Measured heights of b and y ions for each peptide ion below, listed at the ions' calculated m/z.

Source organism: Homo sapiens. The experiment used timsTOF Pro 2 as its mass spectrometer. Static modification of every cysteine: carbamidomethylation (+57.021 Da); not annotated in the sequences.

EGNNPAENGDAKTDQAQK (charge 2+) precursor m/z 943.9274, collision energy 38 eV
589.294; 100 = y5
690.342; 71 = y6
712.290; 71 = b7
998.381; 22 = b10
1375.645; 76 = y13

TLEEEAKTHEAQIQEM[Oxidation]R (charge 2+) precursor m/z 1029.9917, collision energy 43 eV
473.224; 78 = b4
579.255; 68 = y4
673.304; 54 = b6
692.340; 68 = y5
891.435; 59 = y7
902.447; 54 = b8
1039.505; 30 = b9
1157.537; 35 = y9
1258.584; 27 = y10
1367.644; 97 = b12
1386.679; 100 = y11
1480.728; 59 = b13

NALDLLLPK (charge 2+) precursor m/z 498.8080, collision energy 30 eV
244.166; 79 = y2
299.171; 51 = b3
357.250; 100 = y3
470.334; 54 = y4
583.418; 16 = y5
698.445; 47 = y6
882.566; 41 = y8

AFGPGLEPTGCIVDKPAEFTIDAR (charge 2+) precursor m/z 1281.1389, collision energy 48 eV
246.156; 96 = y2
361.183; 100 = y3
1019.516; 66 = y9
1414.667; 62 = b14
1474.790; 88 = y13

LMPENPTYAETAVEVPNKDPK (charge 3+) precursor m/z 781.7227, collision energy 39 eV
244.166; 60 = y2
471.227; 27 = b4
487.287; 9 = y4
513.285; 41 = y9^2+
601.330; 65 = y5
698.383; 54 = y6
699.367; 29 = y13^2+
780.899; 10 = y14^2+
797.452; 15 = y7
879.949; 58 = y16^2+
926.494; 56 = y8
936.971; 45 = y17^2+
1001.492; 20 = y18^2+
1025.563; 19 = y9
1050.018; 40 = y19^2+
1050.501; 100 = b19^2+
1197.647; 9 = y11
1560.790; 9 = y14